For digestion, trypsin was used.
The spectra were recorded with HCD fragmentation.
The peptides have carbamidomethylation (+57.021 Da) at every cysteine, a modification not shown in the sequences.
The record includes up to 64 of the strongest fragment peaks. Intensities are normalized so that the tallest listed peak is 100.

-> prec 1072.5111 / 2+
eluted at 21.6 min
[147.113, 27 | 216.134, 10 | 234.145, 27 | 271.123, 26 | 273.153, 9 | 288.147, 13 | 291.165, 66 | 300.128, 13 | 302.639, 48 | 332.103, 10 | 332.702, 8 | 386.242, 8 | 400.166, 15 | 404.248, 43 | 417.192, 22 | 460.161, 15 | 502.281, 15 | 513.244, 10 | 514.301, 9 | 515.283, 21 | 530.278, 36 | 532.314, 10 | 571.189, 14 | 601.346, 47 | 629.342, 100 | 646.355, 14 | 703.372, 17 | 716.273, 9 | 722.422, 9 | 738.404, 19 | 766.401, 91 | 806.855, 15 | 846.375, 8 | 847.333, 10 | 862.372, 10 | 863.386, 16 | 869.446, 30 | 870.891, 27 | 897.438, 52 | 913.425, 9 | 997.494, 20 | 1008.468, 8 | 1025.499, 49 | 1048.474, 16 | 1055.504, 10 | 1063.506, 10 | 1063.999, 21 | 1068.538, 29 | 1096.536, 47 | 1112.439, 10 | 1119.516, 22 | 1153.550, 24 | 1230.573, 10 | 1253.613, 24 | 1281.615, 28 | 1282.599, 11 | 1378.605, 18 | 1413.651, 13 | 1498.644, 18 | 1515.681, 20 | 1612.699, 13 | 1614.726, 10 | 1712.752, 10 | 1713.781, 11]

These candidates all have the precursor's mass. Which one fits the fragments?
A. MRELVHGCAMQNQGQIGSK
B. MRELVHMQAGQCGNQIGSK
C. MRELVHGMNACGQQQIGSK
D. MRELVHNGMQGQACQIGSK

B, which is MRELVHMQAGQCGNQIGSK. Matched b and y ion counts: 16 for A, 26 for B, 16 for C and 17 for D.

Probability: 99%
Fragment ions:
mz,ion
629.342,b5
766.401,b6
291.165,y3
897.438,b7
1025.499,b8
601.346,a5
1096.536,b9
404.248,y4
530.278,b4
869.446,a7
1068.538,a9
1281.615,b11
234.145,y2
147.113,y1
870.891,b15^2+
271.123,b2-NH3
1253.613,a11
1153.550,b10
1119.516,y11
417.192,b3
1063.999,precursor-NH3^2+
515.283,y5-NH3
1515.681,y14
738.404,a6
1378.605,y13
1498.644,b13
703.372,y7
1048.474,y10
460.161,internal-QCGN
502.281,a4
400.166,b3-NH3
806.855,b14^2+
646.355,y6
300.128,internal-GNQ
288.147,b2
1612.699,b14
513.244,b4-NH3
1230.573,y12-NH3
332.103,internal-CGN
216.134,y2-H2O
1614.726,y15
532.314,y5
862.372,b15-NH3^2+
1063.506,precursor-H2O^2+
273.153,y3-H2O
514.301,y5-H2O
386.242,y4-H2O
1008.468,b8-NH3
846.375,y8-NH3